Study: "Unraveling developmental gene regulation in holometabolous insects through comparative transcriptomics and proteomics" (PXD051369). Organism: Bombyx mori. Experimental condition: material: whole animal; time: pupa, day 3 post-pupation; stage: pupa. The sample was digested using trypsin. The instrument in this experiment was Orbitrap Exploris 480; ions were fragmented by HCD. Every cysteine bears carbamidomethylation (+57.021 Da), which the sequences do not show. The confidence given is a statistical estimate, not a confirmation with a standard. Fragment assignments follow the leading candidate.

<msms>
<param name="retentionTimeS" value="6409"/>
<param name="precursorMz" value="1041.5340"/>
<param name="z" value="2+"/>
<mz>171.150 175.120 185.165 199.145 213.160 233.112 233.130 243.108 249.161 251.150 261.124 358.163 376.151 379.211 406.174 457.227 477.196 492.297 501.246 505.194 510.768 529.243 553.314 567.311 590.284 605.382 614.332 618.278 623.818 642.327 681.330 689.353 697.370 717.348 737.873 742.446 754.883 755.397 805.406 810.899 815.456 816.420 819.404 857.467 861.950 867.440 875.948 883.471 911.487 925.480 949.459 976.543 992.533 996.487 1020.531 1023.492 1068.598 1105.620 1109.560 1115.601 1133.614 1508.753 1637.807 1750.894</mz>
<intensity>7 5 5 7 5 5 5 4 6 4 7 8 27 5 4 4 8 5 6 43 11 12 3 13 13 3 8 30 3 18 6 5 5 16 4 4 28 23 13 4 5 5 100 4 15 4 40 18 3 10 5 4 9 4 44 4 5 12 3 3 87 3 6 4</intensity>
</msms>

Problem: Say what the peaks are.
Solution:
y2	233.11
y8	949.46
b4	529.24
b5	642.33
b7	883.47
b8	1020.53
b8^2	510.77
b9	1133.61
b9^2	567.31
b11^2	697.37
b12	1508.75
b12^2	754.88
b13	1637.81
b13^2	819.40
b14	1750.89
b14^2	875.95
b15^2	925.48
b9-H2O	1115.60
b13-NH3^2	810.90
b14-NH3^2	867.44
a2	249.16
a4	501.25
a5	614.33
a8	992.53
a9	1105.62
internal VV-CO	171.15
internal LV-CO	185.17
internal VV	199.15
internal LV	213.16
internal PY-CO	233.13
internal HI	251.15
internal PY	261.12
internal DEL	358.16
internal PYD	376.15
internal LQH	379.21
internal HILQ	492.30
internal PYDE	505.19
internal PYDEL	618.28
internal PYDELV	717.35

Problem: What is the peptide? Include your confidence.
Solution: YLDHILQHIPYDELVVD (very high)

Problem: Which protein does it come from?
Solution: Juvenile hormone binding protein (brP1649, Q402D5), residues 229 to 245.

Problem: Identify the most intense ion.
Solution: m/z 819.404 is assigned as b13^2, that is, the first 13 residues (YLDHILQHIPYDE), charge 2+.

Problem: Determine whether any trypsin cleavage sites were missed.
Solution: Zero missed sites.

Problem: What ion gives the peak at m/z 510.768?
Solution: The peak at m/z 510.768 is the ion b8^2, which here means the first 8 residues (YLDHILQH), charge 2+.